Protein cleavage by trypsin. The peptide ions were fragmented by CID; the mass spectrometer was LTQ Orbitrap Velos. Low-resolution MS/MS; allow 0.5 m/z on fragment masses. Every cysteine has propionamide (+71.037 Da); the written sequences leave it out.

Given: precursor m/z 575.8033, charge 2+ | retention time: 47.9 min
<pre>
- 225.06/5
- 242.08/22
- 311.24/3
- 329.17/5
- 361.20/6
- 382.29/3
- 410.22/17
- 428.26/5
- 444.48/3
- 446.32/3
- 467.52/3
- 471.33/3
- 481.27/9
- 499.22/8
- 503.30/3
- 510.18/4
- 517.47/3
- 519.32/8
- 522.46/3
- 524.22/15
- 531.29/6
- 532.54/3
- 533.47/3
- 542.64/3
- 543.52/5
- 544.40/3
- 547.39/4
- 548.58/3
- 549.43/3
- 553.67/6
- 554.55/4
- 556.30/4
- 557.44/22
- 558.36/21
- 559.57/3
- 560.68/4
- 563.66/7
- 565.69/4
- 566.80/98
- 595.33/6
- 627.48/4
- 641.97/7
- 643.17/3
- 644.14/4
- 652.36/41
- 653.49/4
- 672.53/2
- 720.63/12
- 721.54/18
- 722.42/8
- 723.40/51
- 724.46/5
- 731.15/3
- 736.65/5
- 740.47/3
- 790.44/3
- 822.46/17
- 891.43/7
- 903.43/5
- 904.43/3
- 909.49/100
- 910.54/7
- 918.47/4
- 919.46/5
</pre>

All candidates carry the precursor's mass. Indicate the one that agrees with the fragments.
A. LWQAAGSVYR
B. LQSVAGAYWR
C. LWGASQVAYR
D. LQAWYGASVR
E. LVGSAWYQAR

B
Matches among the b and y ions: 7 for A, 15 for B, 4 for C, 7 for D and 3 for E.

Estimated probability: 99%
Annotation: {"b2-NH3": 225.06, "b2": 242.08, "b3-H2O": 311.24, "b3": 329.17, "y2": 361.20, "b4-H2O": 410.22, "b4": 428.26, "a5": 471.33, "b5-H2O": 481.27, "b5": 499.22, "y3": 524.22, "b6": 556.30, "precursor-H2O++": 566.80, "y4": 595.33, "b7": 627.48, "y5": 652.36, "y5 13C": 653.49, "y6": 723.40, "y6 13C": 724.46, "b8": 790.44, "y7": 822.46, "y8-H2O": 891.43, "y8": 909.49, "y8 13C": 910.54}